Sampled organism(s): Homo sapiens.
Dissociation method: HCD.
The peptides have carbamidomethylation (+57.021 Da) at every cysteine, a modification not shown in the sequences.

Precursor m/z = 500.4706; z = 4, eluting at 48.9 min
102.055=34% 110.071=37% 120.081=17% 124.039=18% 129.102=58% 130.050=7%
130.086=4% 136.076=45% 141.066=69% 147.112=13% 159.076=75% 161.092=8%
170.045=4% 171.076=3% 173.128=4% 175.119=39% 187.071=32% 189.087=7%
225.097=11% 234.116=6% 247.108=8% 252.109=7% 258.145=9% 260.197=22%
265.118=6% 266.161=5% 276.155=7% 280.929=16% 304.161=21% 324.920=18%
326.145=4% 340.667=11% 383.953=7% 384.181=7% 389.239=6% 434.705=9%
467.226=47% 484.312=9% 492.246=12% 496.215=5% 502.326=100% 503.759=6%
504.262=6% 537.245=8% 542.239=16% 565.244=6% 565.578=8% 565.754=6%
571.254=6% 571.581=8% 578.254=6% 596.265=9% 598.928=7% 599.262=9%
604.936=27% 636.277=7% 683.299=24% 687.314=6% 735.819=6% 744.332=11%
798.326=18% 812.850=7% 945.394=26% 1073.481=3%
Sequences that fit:
* GETSHNYHKFDSEYER (99%)
Mods: none; Formula: C86H119N25O31; Share of listed intensity explained: 54%; Taxon: Homo sapiens; Order not shown by the fragments: G1-E2, Y7-H8
Peak assignments: 159.076 a2, 467.226 y3, 136.076 Y immonium, 175.119 y1, 110.071 H immonium, 102.055 E immonium, 187.071 b2, 604.936 y14+++, 945.394 y7, 683.299 y5, 304.161 y2, 798.326 y6, 120.081 F immonium, 542.239 y12+++, 744.332 y11++, 225.097 int SH, 596.265 y4, 161.092 int TS-CO, 537.245 y8++, 812.850 y12++, 252.109 int HN, 189.087 int TS, 735.819 y11-NH3++, 234.116 y3++, 571.254 y13+++, 578.254 y4-H2O, 687.314 y10++, 266.161 int HK, 496.215 precursor-NH3++++, 326.145 int TSH, 1073.481 y8, 171.076 int TS-H2O